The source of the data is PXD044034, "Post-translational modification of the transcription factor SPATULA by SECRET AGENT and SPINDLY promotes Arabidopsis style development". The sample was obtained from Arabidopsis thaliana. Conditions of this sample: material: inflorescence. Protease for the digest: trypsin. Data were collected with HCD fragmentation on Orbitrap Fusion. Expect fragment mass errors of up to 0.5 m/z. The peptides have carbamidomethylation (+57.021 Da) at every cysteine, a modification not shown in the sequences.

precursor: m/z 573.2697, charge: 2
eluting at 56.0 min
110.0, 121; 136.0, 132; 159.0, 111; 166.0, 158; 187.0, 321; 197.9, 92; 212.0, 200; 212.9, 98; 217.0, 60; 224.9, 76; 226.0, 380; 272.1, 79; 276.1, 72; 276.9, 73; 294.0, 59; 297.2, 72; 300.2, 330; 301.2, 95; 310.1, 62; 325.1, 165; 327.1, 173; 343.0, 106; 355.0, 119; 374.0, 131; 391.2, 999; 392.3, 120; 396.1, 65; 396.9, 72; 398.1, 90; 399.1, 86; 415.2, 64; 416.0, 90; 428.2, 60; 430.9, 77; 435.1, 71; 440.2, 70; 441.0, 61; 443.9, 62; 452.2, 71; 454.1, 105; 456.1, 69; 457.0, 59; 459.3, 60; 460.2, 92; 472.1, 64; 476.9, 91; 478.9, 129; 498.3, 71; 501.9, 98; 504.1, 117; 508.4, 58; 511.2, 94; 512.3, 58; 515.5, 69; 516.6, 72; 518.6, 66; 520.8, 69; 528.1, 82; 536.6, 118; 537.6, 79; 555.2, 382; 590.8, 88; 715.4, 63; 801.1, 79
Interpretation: GEIMPNIPQM[+15.9949] [0.99]
PTMs: oxidation on M10
Molecular formula: C48H80N12O16S2
Theoretical neutral mass: 1144.5257 Da
Matched intensity: 33%
Backbone bonds with an ion: 7 of 9
Species: Escherichia coli
Measured neutral mass: 1144.525 Da
Cleavage: one end was not made by the enzyme
Stretches of unproven order: G1-E2, P5-N6
Fragment ions: y1 +M[+15.9949] 166.0, y2 +Q 294.0, y3 +P 391.2, y4 +I 504.1, y6 +PN 715.4, b2 +GE 187.0, b3 +I 300.2, y2-18 276.1, y3-17 374.0, a2 159.0, a3 272.1, y3 M+1 392.3